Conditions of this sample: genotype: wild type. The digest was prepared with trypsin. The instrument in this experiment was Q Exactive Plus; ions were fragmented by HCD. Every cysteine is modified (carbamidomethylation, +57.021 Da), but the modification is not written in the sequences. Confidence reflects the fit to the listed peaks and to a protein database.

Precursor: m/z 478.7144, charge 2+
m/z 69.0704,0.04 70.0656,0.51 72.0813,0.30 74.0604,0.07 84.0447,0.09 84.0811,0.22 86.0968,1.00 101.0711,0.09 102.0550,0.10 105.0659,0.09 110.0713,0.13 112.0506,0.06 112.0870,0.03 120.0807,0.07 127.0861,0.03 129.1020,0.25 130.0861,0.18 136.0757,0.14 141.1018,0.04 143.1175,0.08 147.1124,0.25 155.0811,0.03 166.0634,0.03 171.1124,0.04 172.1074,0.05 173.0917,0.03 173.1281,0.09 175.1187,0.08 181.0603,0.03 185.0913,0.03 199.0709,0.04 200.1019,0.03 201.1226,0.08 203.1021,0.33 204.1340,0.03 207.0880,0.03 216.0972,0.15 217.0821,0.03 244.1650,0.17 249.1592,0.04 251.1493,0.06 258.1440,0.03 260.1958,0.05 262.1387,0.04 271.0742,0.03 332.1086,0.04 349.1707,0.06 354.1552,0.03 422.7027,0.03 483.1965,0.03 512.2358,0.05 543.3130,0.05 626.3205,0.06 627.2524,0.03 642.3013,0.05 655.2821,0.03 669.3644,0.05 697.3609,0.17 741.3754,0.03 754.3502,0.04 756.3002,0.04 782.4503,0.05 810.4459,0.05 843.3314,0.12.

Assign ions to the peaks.
| m/z | ion |
|---|---|
| 147.1124 | y1 +K |
| 262.1387 | y2 +D |
| 349.1707 | y3 +S |
| 512.2358 | y4 +Y |
| 627.2524 | y5 +N(+0.98) |
| 756.3002 | y6 +E |
| 843.3314 | y7 +S |
| 201.1226 | b2 +IS |
| 129.1020 | y1-18 |
| 130.0861 | y1-17 |
| 173.1281 | a2 |
| 332.1086 | internal-SEN(+0.98) |
| 84.0447 | imm E-18 |
| 84.0811 | imm K-17 |
| 86.0968 | imm L/I |
| 102.0550 | imm E |
| 136.0757 | imm Y |

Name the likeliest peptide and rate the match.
{"ISEN(+0.98)YSDK": "99%"}

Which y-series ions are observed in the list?
y1, y2, y3, y4, y5, y6 and y7.

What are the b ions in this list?
b2.

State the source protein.
Electrogenic sodium bicarbonate cotransporter 1 (Slc4a4, O88343), residues 60 to 67.